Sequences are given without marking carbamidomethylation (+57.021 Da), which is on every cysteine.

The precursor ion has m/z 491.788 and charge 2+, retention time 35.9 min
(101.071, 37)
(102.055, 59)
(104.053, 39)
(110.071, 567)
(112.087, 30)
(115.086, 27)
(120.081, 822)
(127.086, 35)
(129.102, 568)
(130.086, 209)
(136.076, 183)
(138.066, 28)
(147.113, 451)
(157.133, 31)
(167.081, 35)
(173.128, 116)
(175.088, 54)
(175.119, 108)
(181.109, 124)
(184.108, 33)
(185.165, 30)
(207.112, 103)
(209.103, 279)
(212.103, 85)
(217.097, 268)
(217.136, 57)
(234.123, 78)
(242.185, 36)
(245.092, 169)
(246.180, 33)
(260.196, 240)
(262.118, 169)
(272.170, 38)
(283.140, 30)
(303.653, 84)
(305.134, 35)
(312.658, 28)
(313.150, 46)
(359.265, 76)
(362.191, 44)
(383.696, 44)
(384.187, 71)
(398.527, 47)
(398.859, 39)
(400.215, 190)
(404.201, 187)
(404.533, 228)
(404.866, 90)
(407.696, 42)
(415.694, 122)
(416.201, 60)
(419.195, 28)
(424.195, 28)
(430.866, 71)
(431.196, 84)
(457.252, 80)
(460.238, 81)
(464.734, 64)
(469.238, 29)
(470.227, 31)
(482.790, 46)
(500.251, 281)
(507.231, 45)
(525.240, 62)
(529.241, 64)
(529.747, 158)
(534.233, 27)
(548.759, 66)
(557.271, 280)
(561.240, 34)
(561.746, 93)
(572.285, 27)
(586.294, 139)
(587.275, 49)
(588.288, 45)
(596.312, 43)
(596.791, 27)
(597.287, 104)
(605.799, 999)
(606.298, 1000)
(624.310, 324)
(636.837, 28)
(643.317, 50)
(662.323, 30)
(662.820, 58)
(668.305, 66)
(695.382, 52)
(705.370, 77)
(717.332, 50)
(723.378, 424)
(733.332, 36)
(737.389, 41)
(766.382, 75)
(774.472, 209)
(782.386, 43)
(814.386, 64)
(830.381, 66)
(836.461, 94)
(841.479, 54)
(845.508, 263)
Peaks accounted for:
147.113 y1
260.196 y2
359.265 y3
774.472 y7
845.508 y8
209.103 b2
424.195 b4
525.240 b5
624.310 b6
312.658 b6++
723.378 b7
362.191 b7++
836.461 b8
129.102 y1-H2O
130.086 y1-NH3
242.185 y2-H2O
305.134 b3-H2O
507.231 b5-H2O
606.298 b6-H2O
303.653 b6-H2O++
705.370 b7-H2O
181.109 a2
596.312 a6
695.382 a7
110.071 imm H
Peptide matches: {"HANTTVVIK": "99%"}
Modified residues: none; Elemental formula: C43H75N13O13; Intensity explained: 42%; Measured neutral mass: 981.561 Da; Stretches of unproven order: N3-T4

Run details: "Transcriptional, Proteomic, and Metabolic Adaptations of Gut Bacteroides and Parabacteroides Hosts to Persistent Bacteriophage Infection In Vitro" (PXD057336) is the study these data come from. The protein sample was treated with trypsin for digestion. Fragmentation by HCD; spectra measured on Orbitrap Exploris 480.